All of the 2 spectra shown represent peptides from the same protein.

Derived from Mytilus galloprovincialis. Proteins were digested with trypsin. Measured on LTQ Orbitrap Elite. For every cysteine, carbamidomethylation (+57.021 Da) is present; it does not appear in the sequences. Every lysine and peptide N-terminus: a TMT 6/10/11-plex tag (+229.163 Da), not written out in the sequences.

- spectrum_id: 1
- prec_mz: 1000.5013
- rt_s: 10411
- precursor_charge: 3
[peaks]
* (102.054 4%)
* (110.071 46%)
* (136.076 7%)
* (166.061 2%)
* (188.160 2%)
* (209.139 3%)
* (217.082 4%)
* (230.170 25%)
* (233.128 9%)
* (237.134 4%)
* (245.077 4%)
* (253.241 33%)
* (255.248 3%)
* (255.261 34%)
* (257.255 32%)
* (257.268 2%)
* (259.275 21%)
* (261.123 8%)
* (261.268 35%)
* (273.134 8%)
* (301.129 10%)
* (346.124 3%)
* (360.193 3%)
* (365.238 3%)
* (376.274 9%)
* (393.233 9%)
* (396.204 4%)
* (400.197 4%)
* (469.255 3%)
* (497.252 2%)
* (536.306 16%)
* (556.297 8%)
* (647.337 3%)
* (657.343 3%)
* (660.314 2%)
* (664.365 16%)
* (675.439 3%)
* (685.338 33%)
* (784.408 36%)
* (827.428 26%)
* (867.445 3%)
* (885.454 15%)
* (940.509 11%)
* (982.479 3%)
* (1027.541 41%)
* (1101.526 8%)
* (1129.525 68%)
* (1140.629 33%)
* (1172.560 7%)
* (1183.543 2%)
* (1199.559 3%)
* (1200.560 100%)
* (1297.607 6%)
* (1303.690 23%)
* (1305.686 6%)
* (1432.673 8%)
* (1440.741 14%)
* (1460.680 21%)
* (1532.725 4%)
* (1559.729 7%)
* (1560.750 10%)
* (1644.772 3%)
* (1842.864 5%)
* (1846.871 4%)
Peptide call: YYEVTDEAPYVHYLSLYQCK
P(correct): 99%
Annotation:
102.05,immonium E
110.07,immonium H
136.08,immonium Y
209.14,VH-CO internal
217.08,TD internal
230.17,tag ion
233.13,PY-CO internal
237.13,VH internal
245.08,DE internal
261.12,PY internal
273.13,HY-CO internal
301.13,HY internal
346.12,TDE internal
360.19,PYV internal
365.24,a1
376.27,y1
393.23,b1
400.20,YVH internal
497.25,PYVH internal
536.31,y2
556.30,b2
647.34,y3-NH3
657.34,a3
660.31,PYVHY internal
664.37,y3
685.34,b3
784.41,b4
827.43,y4
867.45,b5-H2O
885.45,b5
940.51,y5
982.48,b6-H2O
1027.54,y6
1101.53,a7
1129.53,b7
1140.63,y7
1172.56,a8
1200.56,b8
1297.61,b9
1303.69,y8
1432.67,a10
1440.74,y9
1460.68,b10

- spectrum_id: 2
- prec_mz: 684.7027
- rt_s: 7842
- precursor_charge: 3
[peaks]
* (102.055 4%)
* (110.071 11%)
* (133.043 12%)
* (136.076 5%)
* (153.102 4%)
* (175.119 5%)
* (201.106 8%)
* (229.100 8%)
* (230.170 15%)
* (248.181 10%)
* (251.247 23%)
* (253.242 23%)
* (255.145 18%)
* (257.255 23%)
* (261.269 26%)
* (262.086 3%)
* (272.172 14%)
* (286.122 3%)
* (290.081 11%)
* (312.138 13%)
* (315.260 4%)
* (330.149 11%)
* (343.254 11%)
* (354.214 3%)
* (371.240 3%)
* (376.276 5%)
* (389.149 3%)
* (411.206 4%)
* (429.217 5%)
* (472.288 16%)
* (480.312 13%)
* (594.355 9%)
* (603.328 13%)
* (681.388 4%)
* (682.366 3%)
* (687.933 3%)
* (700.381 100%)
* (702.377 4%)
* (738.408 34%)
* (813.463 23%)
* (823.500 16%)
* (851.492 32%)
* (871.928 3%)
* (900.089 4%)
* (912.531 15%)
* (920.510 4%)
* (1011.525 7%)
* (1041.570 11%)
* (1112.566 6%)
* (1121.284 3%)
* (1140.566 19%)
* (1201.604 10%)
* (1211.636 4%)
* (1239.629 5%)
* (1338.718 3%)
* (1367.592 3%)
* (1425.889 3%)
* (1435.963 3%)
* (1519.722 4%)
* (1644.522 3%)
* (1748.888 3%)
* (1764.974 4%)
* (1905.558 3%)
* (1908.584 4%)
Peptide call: LHNSGLCEVIPMTVPR
P(correct): 99%
Annotation:
102.06,immonium E
110.07,immonium H
133.04,immonium C(cam)
175.12,y1
201.11,PM-CO internal
229.10,PM internal
230.17,tag ion
255.15,y2-NH3
262.09,CE-CO internal
272.17,y2
290.08,CE internal
312.14,PMT-H2O internal
315.26,a1
330.15,PMT internal
343.25,b1
354.21,y3-NH3
371.24,y3
389.15,CEV internal
429.22,PMTV internal
472.29,y4
480.31,b2
594.36,b3
603.33,y5
681.39,b4
682.37,y6-H2O
700.38,y6
738.41,b5
813.46,y7
823.50,a6
851.49,b6
912.53,y8
1011.53,b7
1041.57,y9
1112.57,a8
1140.57,b8
1201.60,y10
1211.64,a9
1239.63,b9

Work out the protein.
Coronin-1B/1C/6 (MGAL_10B050757, A0A8B6EMU2).

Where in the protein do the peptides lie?
YYEVTDEAPYVHYLSLYQCK (81-100), LHNSGLCEVIPMTVPR (127-142).

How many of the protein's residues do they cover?
36 of 303 residues covered (12%).